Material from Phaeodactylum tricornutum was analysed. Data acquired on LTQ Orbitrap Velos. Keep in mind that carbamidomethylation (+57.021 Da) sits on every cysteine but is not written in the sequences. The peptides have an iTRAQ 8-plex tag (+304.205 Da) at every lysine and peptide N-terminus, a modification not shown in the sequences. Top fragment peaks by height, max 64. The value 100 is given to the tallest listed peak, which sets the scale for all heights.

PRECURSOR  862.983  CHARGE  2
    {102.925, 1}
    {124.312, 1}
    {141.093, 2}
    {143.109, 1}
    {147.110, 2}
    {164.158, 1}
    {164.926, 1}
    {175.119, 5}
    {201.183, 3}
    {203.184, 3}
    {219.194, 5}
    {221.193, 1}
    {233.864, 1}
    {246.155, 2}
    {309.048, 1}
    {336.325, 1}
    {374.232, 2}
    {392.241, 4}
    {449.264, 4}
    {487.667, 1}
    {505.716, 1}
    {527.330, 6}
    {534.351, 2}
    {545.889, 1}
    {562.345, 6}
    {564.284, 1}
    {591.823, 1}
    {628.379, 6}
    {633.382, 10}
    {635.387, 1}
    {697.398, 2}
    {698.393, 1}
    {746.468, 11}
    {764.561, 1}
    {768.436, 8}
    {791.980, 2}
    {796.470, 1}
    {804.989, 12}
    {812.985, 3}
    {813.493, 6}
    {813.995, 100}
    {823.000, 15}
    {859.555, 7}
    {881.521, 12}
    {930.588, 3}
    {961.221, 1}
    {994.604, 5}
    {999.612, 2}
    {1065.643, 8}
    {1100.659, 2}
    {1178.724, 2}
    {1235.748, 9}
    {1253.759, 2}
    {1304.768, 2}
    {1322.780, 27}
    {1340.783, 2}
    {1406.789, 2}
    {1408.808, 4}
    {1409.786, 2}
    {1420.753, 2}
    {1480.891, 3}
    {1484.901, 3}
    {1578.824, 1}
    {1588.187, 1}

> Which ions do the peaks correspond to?
mz,ion
175.12,y1
246.16,y2
527.33,y5
628.38,y6
392.24,b1
449.26,b2
562.35,b3
633.38,b4
746.47,b5
859.56,b6
930.59,b7
697.40,y7-H3PO4
768.44,y8-H3PO4
881.52,y9-H3PO4
994.60,y10-H3PO4
1065.64,y11-H3PO4
1178.72,y12-H3PO4
1235.75,y13-H3PO4
999.61,b8-H3PO4
1100.66,b9-H3PO4
534.35,a3
814.00,precursor-H3PO4++
698.39,y7-H3PO4 isotope

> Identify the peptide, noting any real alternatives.
SGLALLAS(+79.97)TPALAR, 90%; or SGLALLAST(+79.97)PALAR, 5%

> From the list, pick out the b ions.
b1, b2, b3, b4, b5, b6 and b7.

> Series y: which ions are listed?
y1, y2, y5 and y6.